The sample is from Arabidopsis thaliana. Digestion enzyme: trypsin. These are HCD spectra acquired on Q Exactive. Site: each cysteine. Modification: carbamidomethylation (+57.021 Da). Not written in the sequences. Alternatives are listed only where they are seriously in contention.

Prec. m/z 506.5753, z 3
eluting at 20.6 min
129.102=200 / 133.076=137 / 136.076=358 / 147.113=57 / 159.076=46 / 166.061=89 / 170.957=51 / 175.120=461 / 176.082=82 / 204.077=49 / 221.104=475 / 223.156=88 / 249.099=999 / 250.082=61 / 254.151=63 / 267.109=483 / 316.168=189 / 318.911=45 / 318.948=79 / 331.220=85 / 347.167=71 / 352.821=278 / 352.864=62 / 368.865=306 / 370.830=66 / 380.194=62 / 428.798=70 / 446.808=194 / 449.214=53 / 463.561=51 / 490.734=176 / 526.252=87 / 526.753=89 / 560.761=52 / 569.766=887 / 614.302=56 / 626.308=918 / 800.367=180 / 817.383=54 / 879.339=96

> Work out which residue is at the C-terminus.
It is arginine (R).

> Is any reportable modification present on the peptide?
None to report.

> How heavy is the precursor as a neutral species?
1516.704 Da, which is the difference m/z − 1.00728 multiplied by 3.

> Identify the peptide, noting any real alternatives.
EHISAYGEGNERR - very strong

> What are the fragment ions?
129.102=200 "unknown" / 133.076=137 "unknown" / 136.076=358 "Y immonium" / 147.113=57 "unknown" / 159.076=46 "internal-SA" / 166.061=89 "unknown" / 170.957=51 "unknown" / 175.120=461 "y1+" / 176.082=82 "unknown" / 204.077=49 "unknown" / 221.104=475 "unknown" / 223.156=88 "unknown" / 249.099=999 "b2-H2O+" / 250.082=61 "unknown" / 254.151=63 "unknown" / 267.109=483 "b2+" / 316.168=189 "y5++" / 318.911=45 "unknown" / 318.948=79 "unknown" / 331.220=85 "y2+" / 347.167=71 "unknown" / 352.821=278 "unknown" / 352.864=62 "unknown" / 368.865=306 "unknown" / 370.830=66 "unknown" / 380.194=62 "b3+" / 428.798=70 "unknown" / 446.808=194 "unknown" / 449.214=53 "b4-H2O+" / 463.561=51 "y12+++" / 490.734=176 "y8++" / 526.252=87 "y9++" / 526.753=89 "y9++ iso1" / 560.761=52 "y10-H2O++" / 569.766=887 "y10++" / 614.302=56 "y5-NH3+" / 626.308=918 "y11++" / 800.367=180 "y7-NH3+" / 817.383=54 "y7+" / 879.339=96 "unknown"